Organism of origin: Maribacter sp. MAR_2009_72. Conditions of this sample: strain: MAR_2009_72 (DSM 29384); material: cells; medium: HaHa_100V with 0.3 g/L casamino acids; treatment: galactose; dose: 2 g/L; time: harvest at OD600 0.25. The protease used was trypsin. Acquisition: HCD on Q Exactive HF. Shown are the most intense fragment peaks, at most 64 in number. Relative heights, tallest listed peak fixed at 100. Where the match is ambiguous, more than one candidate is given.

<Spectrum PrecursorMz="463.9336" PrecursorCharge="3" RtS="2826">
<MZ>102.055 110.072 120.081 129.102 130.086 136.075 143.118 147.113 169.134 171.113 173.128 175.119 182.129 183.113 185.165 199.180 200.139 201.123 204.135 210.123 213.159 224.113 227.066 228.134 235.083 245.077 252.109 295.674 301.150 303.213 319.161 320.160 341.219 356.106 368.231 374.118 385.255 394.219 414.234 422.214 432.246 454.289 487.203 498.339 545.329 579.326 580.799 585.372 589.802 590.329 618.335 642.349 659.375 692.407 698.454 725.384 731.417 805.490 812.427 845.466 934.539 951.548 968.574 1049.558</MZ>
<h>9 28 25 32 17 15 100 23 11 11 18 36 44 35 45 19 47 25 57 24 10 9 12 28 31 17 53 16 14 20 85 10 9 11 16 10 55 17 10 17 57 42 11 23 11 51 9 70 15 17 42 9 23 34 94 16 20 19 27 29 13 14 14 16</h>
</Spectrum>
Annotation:
y1+ +K	147.113
y2+ +G	204.135
y3+ +N(deam)	319.161
y4+ +L	432.246
y5+ +L	545.329
y6+ +N	659.375
y9+ +PVL	968.574
b2+ +GI	171.113
b4+ +NH	422.214
b6+ +PV	618.335
b7+ +L	731.417
b8+ +N	845.466
y1-H2O+	129.102
y1-NH3+	130.086
y3-H2O+	301.150
y6-NH3+	642.349
y9-NH3+	951.548
b8-H2O++	414.234
a2+	143.118
a4+	394.219
internal-LNL	341.219
imm(H)	110.072
Proposed sequence: GINHPVLNLLN(deam)GK [0.99]
Modified residues: deamidation on N11
Formula: C62H104N18O18
Calculated mass: 1388.7776 Da
Mass error: +1.0 ppm
Matched intensity: 37%
Bond coverage: 9 of 12